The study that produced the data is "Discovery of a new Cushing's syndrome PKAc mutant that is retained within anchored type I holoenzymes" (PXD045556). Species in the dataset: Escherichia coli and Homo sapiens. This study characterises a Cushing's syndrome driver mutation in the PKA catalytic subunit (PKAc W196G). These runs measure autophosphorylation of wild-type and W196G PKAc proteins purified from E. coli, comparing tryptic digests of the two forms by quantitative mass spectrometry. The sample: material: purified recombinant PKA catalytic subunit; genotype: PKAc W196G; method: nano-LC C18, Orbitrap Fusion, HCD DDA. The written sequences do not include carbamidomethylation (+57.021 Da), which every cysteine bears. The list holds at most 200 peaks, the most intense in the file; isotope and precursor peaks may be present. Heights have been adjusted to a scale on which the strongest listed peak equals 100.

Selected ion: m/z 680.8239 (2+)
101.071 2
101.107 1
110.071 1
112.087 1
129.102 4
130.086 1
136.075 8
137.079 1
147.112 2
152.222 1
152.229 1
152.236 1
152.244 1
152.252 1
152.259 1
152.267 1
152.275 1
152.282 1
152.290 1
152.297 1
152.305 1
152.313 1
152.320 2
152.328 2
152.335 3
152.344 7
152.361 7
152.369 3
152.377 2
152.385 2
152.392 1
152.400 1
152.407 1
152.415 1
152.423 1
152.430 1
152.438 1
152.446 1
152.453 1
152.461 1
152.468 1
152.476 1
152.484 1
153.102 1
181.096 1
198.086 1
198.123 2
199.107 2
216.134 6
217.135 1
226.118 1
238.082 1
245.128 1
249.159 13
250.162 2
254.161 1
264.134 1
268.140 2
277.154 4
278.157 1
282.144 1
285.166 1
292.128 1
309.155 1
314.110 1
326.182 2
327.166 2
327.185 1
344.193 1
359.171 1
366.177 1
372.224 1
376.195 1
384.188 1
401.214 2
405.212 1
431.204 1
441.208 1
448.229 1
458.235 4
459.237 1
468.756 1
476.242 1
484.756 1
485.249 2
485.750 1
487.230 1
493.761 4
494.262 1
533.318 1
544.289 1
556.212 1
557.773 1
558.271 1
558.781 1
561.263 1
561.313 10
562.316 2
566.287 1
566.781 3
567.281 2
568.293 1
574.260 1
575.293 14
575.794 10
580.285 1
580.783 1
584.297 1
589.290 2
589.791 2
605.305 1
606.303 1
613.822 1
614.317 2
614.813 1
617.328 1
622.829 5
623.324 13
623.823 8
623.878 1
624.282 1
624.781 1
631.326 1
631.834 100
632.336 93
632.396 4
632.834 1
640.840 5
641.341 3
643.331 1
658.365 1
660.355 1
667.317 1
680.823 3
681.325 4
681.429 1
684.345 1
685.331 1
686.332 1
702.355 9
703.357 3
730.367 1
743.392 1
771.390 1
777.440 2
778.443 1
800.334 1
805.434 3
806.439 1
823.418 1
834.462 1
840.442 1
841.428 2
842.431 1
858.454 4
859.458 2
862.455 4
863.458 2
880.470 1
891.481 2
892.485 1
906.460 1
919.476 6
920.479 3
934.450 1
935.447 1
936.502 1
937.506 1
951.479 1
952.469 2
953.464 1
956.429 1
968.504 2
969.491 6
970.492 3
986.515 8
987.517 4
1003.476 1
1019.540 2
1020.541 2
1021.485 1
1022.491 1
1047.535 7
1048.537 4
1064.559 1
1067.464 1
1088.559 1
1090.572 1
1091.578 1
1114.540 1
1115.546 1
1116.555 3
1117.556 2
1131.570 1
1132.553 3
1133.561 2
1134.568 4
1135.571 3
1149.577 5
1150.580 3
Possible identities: {"IYQRPFGGQS(ph)K": "99%"}
Modified residues: phosphorylation on S10
Formula: C58H90N17O19P
Theoretical neutral mass: 1359.6337 Da
Precursor mass error: -0.3 ppm
Explained intensity: 70%
Observed mass: 1359.633 Da
Labelled peaks:
631.834 → precursor-H3PO4 2+
632.336 → precursor-H3PO4 2+ isotope
575.293 → y(10)-H3PO4 2+
249.159 → a(2)
575.794 → y(10)-H3PO4 2+ isotope
561.313 → b(4)
702.355 → y(7)-H3PO4
986.515 → y(9)-H3PO4
136.075 → imm. Y
1047.535 → b(9)
216.134 → y(2)-H3PO4
919.476 → b(8)
1149.577 → y(10)-H3PO4
493.761 → y(9)-H3PO4 2+
1048.537 → b(9) isotope
987.517 → y(9)-H3PO4 isotope
681.325 → precursor 2+ isotope
129.102 → y(1)-H2O
858.454 → y(8)-H3PO4
458.235 → y(5)-H3PO4
277.154 → b(2)
862.455 → b(7)
1150.580 → y(10)-H3PO4 isotope
680.823 → precursor 2+
703.357 → y(7)-H3PO4 isotope
920.479 → b(8) isotope
805.434 → b(6)
1116.555 → b(10)-H3PO4
1019.540 → a(9)
1117.556 → b(10)-H3PO4 isotope
777.440 → a(6)
401.214 → y(4)-H3PO4
562.316 → b(4) isotope
101.071 → imm. Q
891.481 → a(8)
863.458 → b(7) isotope
1020.541 → a(9) isotope
147.112 → y(1)
859.458 → y(8)-H3PO4 isotope
250.162 → a(2) isotope
130.086 → y(1)-NH3
494.262 → y(9)-H3PO4 2+ isotope
292.128 → int(YQ)
533.318 → a(4)
405.212 → b(3)
448.229 → int(YQR)
632.834 → precursor-H3PO4 2+ 2nd isotope
800.334 → y(7)
806.439 → b(6) isotope
778.443 → a(6) isotope
314.110 → y(2)
344.193 → y(3)-H3PO4
834.462 → a(7)
285.166 → int(QR)
605.305 → y(6)-H3PO4
459.237 → y(5)-H3PO4 isotope
658.365 → b(5)
606.303 → y(6)-H3PO4 isotope
101.107 → imm. K
487.230 → int(PFGGQ)
245.128 → int(PF)
892.485 → a(8) isotope
544.289 → b(4)-NH3
556.212 → y(5)
956.429 → y(8)
278.157 → b(2) isotope
254.161 → int(RP)
137.079 → imm. Y isotope
264.134 → int(YQ-CO)
1067.464 → y(9)-NH3
624.781 → y(10) 2+ isotope
112.087 → imm. R-NH3
624.282 → y(10) 2+
359.171 → int(PFGG)
217.135 → int(PF-CO)